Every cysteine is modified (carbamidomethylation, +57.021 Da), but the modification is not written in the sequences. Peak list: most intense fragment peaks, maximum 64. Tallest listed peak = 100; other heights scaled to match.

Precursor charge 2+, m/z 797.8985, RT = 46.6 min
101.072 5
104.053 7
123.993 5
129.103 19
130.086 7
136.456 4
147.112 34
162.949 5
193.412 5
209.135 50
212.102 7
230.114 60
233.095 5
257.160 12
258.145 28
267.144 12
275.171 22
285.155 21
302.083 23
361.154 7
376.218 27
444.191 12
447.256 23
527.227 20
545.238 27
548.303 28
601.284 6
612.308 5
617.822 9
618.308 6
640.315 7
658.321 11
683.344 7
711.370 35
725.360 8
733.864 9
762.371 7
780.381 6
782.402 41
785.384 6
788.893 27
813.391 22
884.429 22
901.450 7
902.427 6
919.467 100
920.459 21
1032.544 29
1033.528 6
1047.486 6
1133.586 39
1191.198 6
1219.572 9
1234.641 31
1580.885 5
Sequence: AGTMTTIHAYTATQK - confident, 99%
Formula: C68H111N19O23S
Calculated monoisotopic mass: 1593.7821 Da
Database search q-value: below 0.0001
Observed mass: 1593.782 Da
Order not fixed by the main ion series: none
Peak identities:
101.072 5 a2
104.053 7 imm M
123.993 5 ?
129.103 19 y1-18
130.086 7 y1-17
136.456 4 ?
147.112 34 y1
162.949 5 ?
193.412 5 ?
209.135 50 ?
212.102 7 b3-18
230.114 60 b3
233.095 5 TM internal
257.160 12 y2-18
258.145 28 y2-17
267.144 12 ?
275.171 22 y2
285.155 21 ?
302.083 23 ?
361.154 7 b4
376.218 27 y3
444.191 12 b5-18
447.256 23 y4
527.227 20 ?
545.238 27 b6-18
548.303 28 y5
601.284 6 b12-18^2+
612.308 5 ?
617.822 9 y11^2+
618.308 6 ?
640.315 7 ?
658.321 11 b7-18
683.344 7 y12^2+
711.370 35 y6
725.360 8 y13-17^2+
733.864 9 y13^2+
762.371 7 y14^2+
780.381 6 ?
782.402 41 y7
785.384 6 ?
788.893 27 prec-18^2+
813.391 22 b8
884.429 22 b9
901.450 7 y8-18
902.427 6 y8-17
919.467 100 y8
920.459 21 ?
1032.544 29 y9
1033.528 6 ?
1047.486 6 b10
1133.586 39 y10
1191.198 6 ?
1219.572 9 b12
1234.641 31 y11
1580.885 5 ?

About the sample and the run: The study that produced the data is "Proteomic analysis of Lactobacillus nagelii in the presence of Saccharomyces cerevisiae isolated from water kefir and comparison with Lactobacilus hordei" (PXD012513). Recorded for this sample: organism: Liquorilactobacillus hordei; strain: TMW 1.1822; material: whole culture cells; treatment: none (single culture); time: 10 hour; medium: water kefir medium. For digestion, trypsin was used. Instrument: Q Exactive HF, HCD.